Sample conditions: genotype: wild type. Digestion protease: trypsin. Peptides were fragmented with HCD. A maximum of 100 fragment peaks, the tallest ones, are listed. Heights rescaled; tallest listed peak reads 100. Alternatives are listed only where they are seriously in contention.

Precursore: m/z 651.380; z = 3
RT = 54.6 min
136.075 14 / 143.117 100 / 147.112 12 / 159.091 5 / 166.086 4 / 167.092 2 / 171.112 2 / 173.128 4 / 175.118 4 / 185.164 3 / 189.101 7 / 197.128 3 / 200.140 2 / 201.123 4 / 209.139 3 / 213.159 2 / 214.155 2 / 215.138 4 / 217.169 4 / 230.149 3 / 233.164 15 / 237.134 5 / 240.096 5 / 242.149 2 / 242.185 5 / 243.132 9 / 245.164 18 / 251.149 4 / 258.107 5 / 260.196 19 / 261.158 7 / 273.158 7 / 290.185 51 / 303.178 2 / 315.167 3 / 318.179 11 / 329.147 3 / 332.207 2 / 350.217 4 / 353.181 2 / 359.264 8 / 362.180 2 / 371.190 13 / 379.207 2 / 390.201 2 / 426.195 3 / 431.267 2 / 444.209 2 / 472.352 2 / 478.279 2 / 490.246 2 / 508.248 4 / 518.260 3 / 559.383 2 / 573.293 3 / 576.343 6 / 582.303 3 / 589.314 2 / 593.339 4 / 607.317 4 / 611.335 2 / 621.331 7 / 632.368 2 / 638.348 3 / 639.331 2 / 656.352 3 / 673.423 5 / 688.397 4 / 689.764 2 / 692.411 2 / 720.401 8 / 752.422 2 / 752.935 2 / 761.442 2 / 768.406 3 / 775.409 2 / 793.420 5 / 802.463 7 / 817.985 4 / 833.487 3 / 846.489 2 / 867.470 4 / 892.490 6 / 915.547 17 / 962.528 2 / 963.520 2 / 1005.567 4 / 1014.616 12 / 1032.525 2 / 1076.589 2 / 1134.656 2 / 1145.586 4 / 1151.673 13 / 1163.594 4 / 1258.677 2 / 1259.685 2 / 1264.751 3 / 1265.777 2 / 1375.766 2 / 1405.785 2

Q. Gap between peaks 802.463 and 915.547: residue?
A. The peaks are 113.084 apart, matching leucine or isoleucine (L/I) with residue mass 113.084.

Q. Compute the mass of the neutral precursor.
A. It is 1951.118 Da, since (m/z − 1.00728) × 3 gives that value.

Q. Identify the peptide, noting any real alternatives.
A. [+57.0215]-LFLEQIHVLENSLVLK
Certainty: highly likely
Other candidates: none

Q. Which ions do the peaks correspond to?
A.
143.117  a1
290.185  a2
260.196  y2
915.547  y8
233.164  int FL-CO
371.190  int LEQ
1151.673  y10
147.112  y1
1014.616  y9
318.179  b2
243.132  int LE
359.264  y3
261.158  int FL
802.463  y7
576.343  y10^2+
258.107  int EQ
237.134  int HV
673.423  y6
242.185  y2-H2O
240.096  int EQ-H2O
215.138  int LE-CO
508.248  int EQIH
688.397  y12-NH3^2+
817.985  y14^2+
201.123  int SL
251.149  int IH
173.128  int SL-CO
350.217  int IHV
209.139  int HV-CO
1264.751  y11
518.260  int FLEQ
185.164  int VL-CO
315.167  int NSL
353.181  int LEQ-H2O
242.149  int QI
213.159  int VL
390.201  int FLE
752.422  y13-H2O^2+
444.209  int LENS
559.383  y5
171.112  b1
761.442  y13^2+
1134.656  y10-NH3
214.155  int QI-CO
431.267  b3
472.352  y4
478.279  int QIHV
379.207  int QIH